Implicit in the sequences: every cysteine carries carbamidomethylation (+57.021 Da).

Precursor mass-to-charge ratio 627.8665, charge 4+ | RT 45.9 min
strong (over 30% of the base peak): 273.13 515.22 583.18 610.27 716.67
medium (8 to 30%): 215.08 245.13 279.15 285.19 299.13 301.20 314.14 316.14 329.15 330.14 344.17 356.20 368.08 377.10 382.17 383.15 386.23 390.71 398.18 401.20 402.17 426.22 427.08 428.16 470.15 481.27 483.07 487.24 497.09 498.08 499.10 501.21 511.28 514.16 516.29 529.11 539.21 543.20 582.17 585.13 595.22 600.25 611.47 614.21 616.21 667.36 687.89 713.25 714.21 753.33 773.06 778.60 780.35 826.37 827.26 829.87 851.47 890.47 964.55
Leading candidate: LAGKPLSIALLGNAAEVHHTLLNR - secure
Mods: none; Bond coverage: 11 of 23; Protein match: Urocanate hydratase (hutU, P25503); Taxon: Bacillus subtilis; Residues the ladder does not order: L1-S7, N13-V17, L22-R24
Explained peaks: 390.71: b8²⁺, 402.17: y3, 426.22: b9²⁺, 515.22: y4, 516.29: y4 isotope, 616.21: y5, 667.36: b7, 687.89: y12²⁺, 716.67: y13²⁺, 753.33: y6, 773.06: y14²⁺, 780.35: b8, 829.87: y15²⁺, 851.47: b9, 890.47: y7, 964.55: b10

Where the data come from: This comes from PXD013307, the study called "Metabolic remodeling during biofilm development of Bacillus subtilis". Organism(s): Bacillus subtilis subsp. subtilis NCIB 3610 = ATCC 6051 = DSM 10. Cleavage enzyme: trypsin. The peptide ions were fragmented by HCD. Fragment masses are of low resolution, good to about 0.5 m/z.